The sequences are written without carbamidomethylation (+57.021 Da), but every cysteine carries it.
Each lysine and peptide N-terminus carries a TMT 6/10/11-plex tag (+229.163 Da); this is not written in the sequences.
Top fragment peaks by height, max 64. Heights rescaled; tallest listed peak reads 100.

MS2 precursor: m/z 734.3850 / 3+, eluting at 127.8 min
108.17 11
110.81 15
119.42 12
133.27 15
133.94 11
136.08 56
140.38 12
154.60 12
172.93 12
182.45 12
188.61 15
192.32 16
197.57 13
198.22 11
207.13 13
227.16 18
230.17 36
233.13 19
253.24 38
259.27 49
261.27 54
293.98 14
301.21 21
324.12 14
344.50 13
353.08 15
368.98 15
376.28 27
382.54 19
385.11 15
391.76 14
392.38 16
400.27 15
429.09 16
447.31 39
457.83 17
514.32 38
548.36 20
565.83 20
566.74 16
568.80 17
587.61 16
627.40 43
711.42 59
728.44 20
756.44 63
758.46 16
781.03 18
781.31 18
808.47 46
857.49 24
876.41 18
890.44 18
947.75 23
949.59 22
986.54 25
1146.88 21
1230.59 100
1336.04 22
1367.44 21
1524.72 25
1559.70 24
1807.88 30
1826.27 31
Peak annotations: 376.28 is y1 +K | 447.31 is y2 +A | 548.36 is y3 +T | 711.42 is y4 +Y | 808.47 is y5 +P | 301.21 is b1 +A | 400.27 is b2 +V | 514.32 is b4 +GG | 627.40 is b5 +L | 756.44 is b6 +E | 857.49 is b7 +T | 986.54 is b8 +E | 1230.59 is b10 +ED | 728.44 is a6 | 136.08 is imm Y | 230.17 is whole tag
Peptide call: AVGGLETEEDYPYTAK
How sure: 99%
Other contenders: -
Theoretical neutral mass: 2200.1305 Da | Share of listed intensity explained: 41% | Bond coverage: 13 of 15 | Observed mass: 2200.133 Da | Residues the ladder does not order: E9-D10

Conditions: Origin (species): Mytilus galloprovincialis. Conditions of this sample: run type: fraction series; material: gills; mixed conditions: control, solvent control (acetone) and TDCPP 10 µg/L at 7 and 28 days; extract: high pH reversed-phase peptide fraction; fraction: fraction 2. Proteins were digested with trypsin. Tandem mass spectra were obtained on LTQ Orbitrap Elite.